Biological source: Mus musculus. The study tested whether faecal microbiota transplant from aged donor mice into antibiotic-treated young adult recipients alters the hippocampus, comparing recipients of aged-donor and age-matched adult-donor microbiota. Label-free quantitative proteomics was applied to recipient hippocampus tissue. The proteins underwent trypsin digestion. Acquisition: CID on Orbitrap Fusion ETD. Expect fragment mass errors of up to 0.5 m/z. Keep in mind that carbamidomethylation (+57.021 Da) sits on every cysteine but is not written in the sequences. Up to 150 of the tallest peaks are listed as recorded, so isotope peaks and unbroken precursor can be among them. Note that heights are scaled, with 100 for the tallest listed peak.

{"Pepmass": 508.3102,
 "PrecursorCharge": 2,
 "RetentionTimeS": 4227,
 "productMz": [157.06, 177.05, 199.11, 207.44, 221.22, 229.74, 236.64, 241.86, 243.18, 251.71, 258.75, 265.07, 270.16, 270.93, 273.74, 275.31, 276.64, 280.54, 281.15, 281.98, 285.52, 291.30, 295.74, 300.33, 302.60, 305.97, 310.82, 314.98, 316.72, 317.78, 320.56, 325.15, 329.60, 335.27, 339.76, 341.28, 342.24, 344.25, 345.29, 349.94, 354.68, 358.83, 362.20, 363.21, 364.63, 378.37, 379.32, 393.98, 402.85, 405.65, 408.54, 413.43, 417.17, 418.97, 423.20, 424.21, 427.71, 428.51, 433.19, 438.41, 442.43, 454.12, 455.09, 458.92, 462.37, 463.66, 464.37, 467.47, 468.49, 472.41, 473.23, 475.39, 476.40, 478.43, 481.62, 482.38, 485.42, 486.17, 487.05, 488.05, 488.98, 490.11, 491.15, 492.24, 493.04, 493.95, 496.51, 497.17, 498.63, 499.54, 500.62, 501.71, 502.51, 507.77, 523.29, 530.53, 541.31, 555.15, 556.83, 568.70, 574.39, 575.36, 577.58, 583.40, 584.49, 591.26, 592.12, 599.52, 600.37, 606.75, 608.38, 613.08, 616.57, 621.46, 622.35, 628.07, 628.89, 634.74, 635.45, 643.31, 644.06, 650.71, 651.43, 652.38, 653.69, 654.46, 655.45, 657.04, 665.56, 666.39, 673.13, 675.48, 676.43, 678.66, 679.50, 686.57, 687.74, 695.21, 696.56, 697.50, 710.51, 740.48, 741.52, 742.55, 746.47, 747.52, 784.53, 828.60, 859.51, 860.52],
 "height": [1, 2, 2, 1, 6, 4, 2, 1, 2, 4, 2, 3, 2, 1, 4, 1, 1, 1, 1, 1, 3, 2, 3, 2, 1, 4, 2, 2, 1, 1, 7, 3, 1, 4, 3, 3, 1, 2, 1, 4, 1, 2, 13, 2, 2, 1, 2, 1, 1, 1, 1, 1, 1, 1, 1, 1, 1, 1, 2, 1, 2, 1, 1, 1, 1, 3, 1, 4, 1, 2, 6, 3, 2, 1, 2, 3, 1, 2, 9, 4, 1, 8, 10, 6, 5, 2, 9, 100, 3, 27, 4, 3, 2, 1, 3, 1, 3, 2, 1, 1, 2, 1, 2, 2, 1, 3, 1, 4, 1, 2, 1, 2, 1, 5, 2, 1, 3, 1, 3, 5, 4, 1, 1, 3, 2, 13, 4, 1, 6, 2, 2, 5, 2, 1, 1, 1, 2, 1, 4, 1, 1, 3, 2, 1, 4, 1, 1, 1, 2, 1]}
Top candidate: (carb)-LLATVLSQK
Posterior probability: 90%
Mods: carbamylation on the N-terminus | Chemical formula: C45H82N12O14 | Monoisotopic mass: 1014.6073 Da | Bond coverage: 5 of 8 | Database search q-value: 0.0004 | Taxon: Mus musculus | Order not fixed by the main ion series: L1-L2, S7-K9
Annotation: 270.16 b2, 341.28 b3, 344.25 y3-18, 362.20 y3, 363.21 y3 13C, 475.39 y4, 499.54 parent-18^2+, 523.29 b5-18, 541.31 b5, 574.39 y5, 654.46 b6, 655.45 b6 13C, 675.48 y6, 676.43 y6 13C, 746.47 y7, 747.52 y7 13C